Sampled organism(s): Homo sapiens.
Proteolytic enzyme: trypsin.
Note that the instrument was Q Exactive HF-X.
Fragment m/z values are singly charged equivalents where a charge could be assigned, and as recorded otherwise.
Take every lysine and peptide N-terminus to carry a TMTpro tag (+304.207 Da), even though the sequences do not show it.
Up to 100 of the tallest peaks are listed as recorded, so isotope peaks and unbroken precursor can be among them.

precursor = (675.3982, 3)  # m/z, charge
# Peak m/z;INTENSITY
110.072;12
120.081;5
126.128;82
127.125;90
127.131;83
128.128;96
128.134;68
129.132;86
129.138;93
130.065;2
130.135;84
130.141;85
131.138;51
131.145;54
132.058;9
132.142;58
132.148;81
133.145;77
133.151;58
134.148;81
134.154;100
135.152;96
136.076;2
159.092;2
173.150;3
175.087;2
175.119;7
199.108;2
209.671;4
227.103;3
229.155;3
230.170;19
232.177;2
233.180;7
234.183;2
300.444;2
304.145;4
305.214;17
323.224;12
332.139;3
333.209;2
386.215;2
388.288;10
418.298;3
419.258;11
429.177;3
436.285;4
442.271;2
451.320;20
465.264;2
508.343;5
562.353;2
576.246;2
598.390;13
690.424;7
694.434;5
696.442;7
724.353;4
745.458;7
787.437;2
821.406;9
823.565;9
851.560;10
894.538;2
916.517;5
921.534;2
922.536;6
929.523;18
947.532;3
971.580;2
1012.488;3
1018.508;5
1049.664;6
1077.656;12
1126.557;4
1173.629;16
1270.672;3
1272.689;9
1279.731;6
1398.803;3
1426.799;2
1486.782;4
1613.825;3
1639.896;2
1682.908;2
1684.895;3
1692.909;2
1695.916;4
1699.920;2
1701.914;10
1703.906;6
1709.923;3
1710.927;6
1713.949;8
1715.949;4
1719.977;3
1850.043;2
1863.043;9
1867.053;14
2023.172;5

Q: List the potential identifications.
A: NKPEW[Oxidation]FFK
Confidence: 90%

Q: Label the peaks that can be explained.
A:
  451.320 y1
  598.390 y2
  745.458 y3
  947.532 y4
  1173.629 y6
  419.258 b1
  851.560 b2
  1077.656 b4
  1279.731 b5
  1426.799 b6
  787.437 b7++
  929.523 y4-H2O
  823.565 a2
  1049.664 a4
  1398.803 a6
  429.177 internal PEW[Oxidation]
  576.246 internal PEW[Oxidation]F
  120.081 imm(F)
  159.092 imm(W)
  305.214 cleaved tag
  126.128 reporter ion
  127.125 reporter ion
  127.131 reporter ion
  128.128 reporter ion
  128.134 reporter ion
  129.132 reporter ion
  129.138 reporter ion
  130.135 reporter ion
  130.141 reporter ion
  131.138 reporter ion
  131.145 reporter ion
  132.142 reporter ion
  132.148 reporter ion
  133.145 reporter ion
  133.151 reporter ion
  134.148 reporter ion
  134.154 reporter ion
  135.152 reporter ion

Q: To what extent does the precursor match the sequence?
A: That is an error of +0.7 ppm, since the calculated m/z is 675.3977.

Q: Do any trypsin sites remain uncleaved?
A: Count: 0.